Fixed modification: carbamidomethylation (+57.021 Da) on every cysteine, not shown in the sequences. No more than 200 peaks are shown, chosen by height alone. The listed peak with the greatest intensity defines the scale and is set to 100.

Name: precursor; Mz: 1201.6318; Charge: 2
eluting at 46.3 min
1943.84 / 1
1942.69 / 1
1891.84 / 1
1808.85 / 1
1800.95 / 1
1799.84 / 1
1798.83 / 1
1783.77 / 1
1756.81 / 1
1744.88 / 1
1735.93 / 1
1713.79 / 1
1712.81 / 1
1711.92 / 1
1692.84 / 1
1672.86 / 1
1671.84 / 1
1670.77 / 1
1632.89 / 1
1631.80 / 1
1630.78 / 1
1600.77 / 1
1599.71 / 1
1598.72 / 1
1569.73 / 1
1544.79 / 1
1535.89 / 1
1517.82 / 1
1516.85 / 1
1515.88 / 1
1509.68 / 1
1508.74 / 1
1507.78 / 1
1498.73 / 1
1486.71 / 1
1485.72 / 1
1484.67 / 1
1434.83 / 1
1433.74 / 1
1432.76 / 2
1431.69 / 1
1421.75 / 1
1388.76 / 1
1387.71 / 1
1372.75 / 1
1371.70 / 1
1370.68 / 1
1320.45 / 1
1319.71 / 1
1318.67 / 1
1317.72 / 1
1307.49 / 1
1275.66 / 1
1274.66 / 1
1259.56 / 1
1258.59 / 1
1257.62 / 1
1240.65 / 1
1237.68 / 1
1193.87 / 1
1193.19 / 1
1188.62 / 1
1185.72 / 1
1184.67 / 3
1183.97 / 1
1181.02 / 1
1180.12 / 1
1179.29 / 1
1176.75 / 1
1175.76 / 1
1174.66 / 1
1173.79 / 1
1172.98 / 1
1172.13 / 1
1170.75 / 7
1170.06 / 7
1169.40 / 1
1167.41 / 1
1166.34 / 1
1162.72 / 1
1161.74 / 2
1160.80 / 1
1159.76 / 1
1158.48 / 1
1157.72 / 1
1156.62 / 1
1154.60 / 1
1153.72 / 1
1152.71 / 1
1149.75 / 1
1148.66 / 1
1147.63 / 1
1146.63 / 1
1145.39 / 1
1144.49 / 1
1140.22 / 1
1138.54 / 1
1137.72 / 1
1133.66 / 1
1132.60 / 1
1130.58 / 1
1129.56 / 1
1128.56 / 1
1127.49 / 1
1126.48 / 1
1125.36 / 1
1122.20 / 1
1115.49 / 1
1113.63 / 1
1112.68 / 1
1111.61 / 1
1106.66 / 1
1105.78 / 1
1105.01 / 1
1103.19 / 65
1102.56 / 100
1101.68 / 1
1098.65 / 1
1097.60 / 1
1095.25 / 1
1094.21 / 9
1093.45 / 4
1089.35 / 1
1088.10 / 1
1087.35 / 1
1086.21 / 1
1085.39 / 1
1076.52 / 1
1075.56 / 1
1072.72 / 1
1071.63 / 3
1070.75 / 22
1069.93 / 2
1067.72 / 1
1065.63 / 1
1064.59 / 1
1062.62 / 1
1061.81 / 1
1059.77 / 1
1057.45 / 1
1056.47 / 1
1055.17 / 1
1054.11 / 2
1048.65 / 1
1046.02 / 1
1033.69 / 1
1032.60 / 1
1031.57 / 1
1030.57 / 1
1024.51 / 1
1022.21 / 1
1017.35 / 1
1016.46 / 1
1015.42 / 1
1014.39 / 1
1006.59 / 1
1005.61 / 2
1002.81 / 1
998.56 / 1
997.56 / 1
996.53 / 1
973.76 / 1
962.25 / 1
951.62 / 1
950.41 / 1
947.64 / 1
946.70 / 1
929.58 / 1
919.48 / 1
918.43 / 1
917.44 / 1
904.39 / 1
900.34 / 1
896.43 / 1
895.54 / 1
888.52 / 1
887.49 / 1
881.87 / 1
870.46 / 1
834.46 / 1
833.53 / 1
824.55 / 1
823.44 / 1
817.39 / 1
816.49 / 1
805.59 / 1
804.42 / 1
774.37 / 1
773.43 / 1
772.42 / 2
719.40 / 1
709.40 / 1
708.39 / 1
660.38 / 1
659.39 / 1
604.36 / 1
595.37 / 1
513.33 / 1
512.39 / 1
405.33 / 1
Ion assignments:
1102.56: y19++
1070.75: b19++
ID: AQPPPISLNNLELQDLM(ox)HISR - uncertain
Measured neutral mass: 2401.249 Da

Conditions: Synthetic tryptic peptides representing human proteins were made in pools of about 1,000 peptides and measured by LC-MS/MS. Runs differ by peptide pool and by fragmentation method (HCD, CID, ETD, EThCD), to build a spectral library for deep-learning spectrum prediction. Acquisition details: instrument Orbitrap Fusion ETD, fragmentation CID. Low-resolution MS/MS; allow 0.5 m/z on fragment masses. No biological sample was used; the peptides were synthesised.